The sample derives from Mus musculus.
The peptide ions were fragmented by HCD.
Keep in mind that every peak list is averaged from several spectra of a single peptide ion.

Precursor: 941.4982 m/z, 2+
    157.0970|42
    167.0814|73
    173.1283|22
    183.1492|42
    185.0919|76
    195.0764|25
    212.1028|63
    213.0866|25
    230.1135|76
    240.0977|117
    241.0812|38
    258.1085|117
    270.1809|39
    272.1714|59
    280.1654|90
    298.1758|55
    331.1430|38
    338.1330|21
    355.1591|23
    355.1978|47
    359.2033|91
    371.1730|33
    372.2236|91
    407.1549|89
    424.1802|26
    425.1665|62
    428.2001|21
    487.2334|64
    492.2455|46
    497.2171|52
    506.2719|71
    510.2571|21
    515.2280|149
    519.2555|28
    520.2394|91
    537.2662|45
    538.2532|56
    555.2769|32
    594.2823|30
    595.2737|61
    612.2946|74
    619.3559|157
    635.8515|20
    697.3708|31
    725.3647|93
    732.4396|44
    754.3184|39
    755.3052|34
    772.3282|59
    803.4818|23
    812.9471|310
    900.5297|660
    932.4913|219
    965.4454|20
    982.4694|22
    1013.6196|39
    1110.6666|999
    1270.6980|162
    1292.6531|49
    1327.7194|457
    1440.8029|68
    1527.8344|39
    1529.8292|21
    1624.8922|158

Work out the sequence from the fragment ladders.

Since the precursor at m/z 941.4982 has charge 2+, its neutral mass is 1880.982 Da.

Stepping through the y ions from the C-terminus, beginning from water plus a proton (19.018):
y2 272.1714: +253.1536 = a gap consistent with P + R
y3 359.2033: +87.0319 = S
y4 506.2719: +147.0686 = F
y5 619.3559: +113.0840 = L/I
y6 732.4396: +113.0837 = L/I
y7 803.4818: +71.0422 = A
y8 900.5297: +97.0479 = P
y9 1013.6196: +113.0899 = L/I
y10 1110.6666: +97.0470 = P
y? 1270.6980: +160.0314 = a gap consistent with C + G
y? 1327.7194: +57.0214 = G
y? 1440.8029: +113.0835 = L/I
y? 1527.8344: +87.0315 = S
y? 1624.8922: +97.0578 = P
From: last y ion; to: whole peptide (MH+); difference: 257.10 = a gap consistent with A + W, or E + Q

The b ladder begins at 1.007 (a proton) and is read from the N-terminus:
b2 258.1085: +257.1012 = a gap consistent with A + W, or E + Q
b3 355.1591: +97.0506 = P
b5 555.2769: +200.1178 = a gap consistent with L/I + S, or T + V
b6 612.2946: +57.0177 = G
b? 772.3282: +160.0336 = a gap consistent with C + G
b? 982.4694: +210.1412 = a gap consistent with L/I + P

Result: (257.1012 Da)PSLG(160.0336 Da)PLPALLFS(253.1536 Da), incomplete where a mass is shown. L = Leu or Ile.

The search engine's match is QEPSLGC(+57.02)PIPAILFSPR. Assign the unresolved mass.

QE weighs 257.101, for the gap of 257.1012.
C(+57.02) weighs 160.031, for the gap of 160.0336.
PR weighs 253.154, for the gap of 253.1536.
Whole peptide: calculated 1880.982 Da, measured 1880.982.

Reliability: 99%
Identified fragments: 1110.6666 is y10 | 900.5297 is y8 | 1327.7194 is y12 | 812.9471 is y15(2+) | 932.4913 is precursor-18(2+) | 1270.6980 is y11 | 1624.8922 is y15 | 619.3559 is y5 | 515.2280 is internal PSLGC(+57.02) | 258.1085 is b2 | 240.0977 is b2-18 | 359.2033 is y3 | 280.1654 is internal PSL-18 | 185.0919 is internal PS | 230.1135 is a2 | 612.2946 is b6 | 167.0814 is internal PS-18 | 506.2719 is y4 | 1440.8029 is y13 | 425.1665 is b4-17 | 595.2737 is b6-17 | 272.1714 is y2 | 772.3282 is b7 | 538.2532 is b5-17 | 298.1758 is internal PSL | 355.1978 is internal PSLG | 537.2662 is b5-18 | 732.4396 is y6 | 157.0970 is internal PS-28 | 1013.6196 is y9 | 1527.8344 is y14 | 754.3184 is b7-18 | 331.1430 is internal LGC(+57.02) | 241.0812 is b2-17 | 755.3052 is b7-17 | 371.1730 is internal C(+57.02)PI | 555.2769 is b5 | 594.2823 is b6-18 | 424.1802 is b4-18 | 803.4818 is y7 | 355.1591 is b3 | 982.4694 is b9 | 428.2001 is internal LGC(+57.02)P | 338.1330 is b3-17 | 965.4454 is b9-17 | 635.8515 is y11(2+)